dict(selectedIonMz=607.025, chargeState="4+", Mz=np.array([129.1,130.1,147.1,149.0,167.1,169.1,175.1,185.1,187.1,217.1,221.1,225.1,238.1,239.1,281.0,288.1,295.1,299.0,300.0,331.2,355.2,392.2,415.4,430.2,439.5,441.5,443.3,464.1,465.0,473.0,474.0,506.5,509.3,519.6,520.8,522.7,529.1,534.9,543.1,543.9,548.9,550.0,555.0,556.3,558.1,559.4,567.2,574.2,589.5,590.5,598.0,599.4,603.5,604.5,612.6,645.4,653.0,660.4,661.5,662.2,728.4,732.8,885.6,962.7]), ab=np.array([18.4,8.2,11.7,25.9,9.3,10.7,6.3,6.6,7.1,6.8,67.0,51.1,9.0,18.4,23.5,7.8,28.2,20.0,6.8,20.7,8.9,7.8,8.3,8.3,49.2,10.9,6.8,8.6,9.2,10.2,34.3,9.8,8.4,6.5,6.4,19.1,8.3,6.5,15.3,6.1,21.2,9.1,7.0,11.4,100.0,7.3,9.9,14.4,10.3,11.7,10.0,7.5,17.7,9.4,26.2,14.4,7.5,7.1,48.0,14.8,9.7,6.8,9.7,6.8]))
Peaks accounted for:
- y1+, 147.1
- y3+, 331.2
- y5++, 295.1
- y6+, 660.4
- y8+, 885.6
- y12++, 661.5
- y12+++, 441.5
- b4+, 430.2
- b6+, 574.2
- b7+, 645.4
- y1-H2O+, 129.1
- y2-NH3+, 217.1
- b6-H2O+, 556.3
- b8-H2O+, 728.4
- b12-H2O++, 543.9
- y5+ or b18+++, 589.5
Candidates, best first:
1. KEGDGSATTDAAPATS[Phospho]PKAEEPSK	strong
2. KEGDGSATTDAAPAT[Phospho]SPKAEEPSK	very weak
Too few site-determining ions to place the modification firmly.
Mods: phosphorylation on S16; Formula: C96H158N27O44P; Monoisotopic mass: 2424.0694 Da; Cleavages seen: 9 of 23; Protein match: Neuromodulin (Gap43, P06837); Protein positions: 81-104; Protein's organism: Mus musculus; Order taken from the database: K1-D4, G5-S6, T8-A12, P13-S16, P17-K18, P22-S23

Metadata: This one is from Mus musculus. The instrument was Orbitrap Fusion Lumos. Low-resolution MS/MS; allow 0.5 m/z on fragment masses.